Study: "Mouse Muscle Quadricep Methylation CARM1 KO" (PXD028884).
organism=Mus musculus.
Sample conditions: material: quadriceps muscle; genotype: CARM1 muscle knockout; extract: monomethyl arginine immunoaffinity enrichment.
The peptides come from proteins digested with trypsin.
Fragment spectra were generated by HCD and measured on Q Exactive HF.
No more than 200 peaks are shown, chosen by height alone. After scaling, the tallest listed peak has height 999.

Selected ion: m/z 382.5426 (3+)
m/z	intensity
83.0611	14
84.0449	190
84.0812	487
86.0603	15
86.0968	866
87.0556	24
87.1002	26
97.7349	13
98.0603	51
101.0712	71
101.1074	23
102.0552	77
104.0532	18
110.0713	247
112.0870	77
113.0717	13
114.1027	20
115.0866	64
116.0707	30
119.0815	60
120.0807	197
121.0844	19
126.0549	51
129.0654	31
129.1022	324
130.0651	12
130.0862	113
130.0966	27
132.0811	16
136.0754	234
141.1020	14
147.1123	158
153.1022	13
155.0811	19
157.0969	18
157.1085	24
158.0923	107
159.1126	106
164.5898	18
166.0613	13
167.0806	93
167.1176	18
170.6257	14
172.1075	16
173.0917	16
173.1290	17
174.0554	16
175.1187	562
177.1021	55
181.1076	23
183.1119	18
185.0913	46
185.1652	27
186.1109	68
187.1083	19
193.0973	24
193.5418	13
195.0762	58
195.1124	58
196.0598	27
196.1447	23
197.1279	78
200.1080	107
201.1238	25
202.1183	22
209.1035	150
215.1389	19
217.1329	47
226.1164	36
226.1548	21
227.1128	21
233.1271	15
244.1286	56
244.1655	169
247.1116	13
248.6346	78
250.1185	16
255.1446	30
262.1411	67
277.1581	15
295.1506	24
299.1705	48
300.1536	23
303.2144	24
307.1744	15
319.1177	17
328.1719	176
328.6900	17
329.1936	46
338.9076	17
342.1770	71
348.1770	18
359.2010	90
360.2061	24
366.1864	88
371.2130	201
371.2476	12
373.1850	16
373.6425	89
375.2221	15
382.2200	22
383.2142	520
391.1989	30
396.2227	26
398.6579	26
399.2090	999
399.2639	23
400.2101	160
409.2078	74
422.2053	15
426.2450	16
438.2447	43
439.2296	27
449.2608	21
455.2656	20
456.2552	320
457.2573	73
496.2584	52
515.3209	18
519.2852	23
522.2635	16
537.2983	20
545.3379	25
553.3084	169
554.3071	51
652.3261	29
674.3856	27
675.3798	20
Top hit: [Carbamidomethyl]-GRGAPPPPPSR
Confidence: 50%
Neutral mass: 1144.606 Da
Peak identities:
b_4: 399.2090
y_1: 175.1187
y_4: 456.2552
a_4: 371.2130
b_3: 328.1719
y_5: 553.3084
b_4 M+1: 400.2101
b_4^2: 200.1080
y_1-NH3: 158.0923
y_3: 359.2010
b_5^2: 248.6346
imm. R-NH3: 112.0870
y_4 M+1: 457.2573
y_3-NH3: 342.1770
b_5: 496.2584
y_5 M+1: 554.3071
y_4-H2O: 438.2447
internal GAP: 226.1164
y_4-NH3: 439.2296
y_3 M+1: 360.2061
a_1: 87.0556
y_1-H2O: 157.1085
internal RGAP: 382.2200
b_3^2: 164.5898
y_5^2: 277.1581